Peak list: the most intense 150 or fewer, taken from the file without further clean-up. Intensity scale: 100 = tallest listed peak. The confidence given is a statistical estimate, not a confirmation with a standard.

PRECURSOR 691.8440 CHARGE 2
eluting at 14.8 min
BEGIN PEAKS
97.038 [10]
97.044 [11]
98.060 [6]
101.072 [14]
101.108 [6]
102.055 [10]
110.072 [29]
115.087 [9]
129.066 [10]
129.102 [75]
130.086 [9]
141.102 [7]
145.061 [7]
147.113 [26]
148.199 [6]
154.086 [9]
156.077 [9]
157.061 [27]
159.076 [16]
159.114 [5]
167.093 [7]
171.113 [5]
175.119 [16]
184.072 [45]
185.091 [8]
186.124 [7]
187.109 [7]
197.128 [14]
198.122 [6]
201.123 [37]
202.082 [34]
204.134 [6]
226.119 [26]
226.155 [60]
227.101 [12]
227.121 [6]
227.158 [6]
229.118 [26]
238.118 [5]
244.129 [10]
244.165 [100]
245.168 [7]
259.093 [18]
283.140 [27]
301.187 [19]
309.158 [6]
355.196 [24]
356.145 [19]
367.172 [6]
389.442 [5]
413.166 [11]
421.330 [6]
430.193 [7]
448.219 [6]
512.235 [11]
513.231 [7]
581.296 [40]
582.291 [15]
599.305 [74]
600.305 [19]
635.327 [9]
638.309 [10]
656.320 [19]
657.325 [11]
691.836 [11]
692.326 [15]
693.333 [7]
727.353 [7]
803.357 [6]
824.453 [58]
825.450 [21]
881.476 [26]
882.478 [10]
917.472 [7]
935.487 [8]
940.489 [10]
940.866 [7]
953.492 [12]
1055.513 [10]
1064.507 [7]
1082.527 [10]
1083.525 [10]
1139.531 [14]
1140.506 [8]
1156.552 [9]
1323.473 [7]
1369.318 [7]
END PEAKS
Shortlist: {"(cam)-GSVEEPKPEEPK": 0.60}
Fragment matches: {"101.108": "immonium K", "102.055": "immonium E", "129.102": "y1-H2O", "130.086": "y1-NH3", "147.113": "y1", "184.072": "b2-H2O", "202.082": "b2", "226.155": "y2-H2O", "227.158": "y2-H2O isotope", "244.165": "y2", "245.168": "y2 isotope", "283.140": "b3-H2O", "355.196": "y3-H2O", "356.145": "EEP internal", "430.193": "b4", "581.296": "y5-H2O", "599.305": "y5", "600.305": "y5 isotope", "824.453": "y7", "825.450": "y7 isotope", "935.487": "y8-H2O", "953.492": "y8", "1082.527": "y9", "1083.525": "y9 isotope", "1139.531": "b10"}

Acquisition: Species: Homo sapiens. Conditions of this sample: run type: fraction series; strain: 143B osteosarcoma-derived cybrid; genotype: lacking mitochondrial MT-CO2 (Cox2); extract: blue-native gel slice, in-gel tryptic digest; fraction: 31. The protein sample was treated with trypsin for digestion. Setup: Q Exactive, HCD.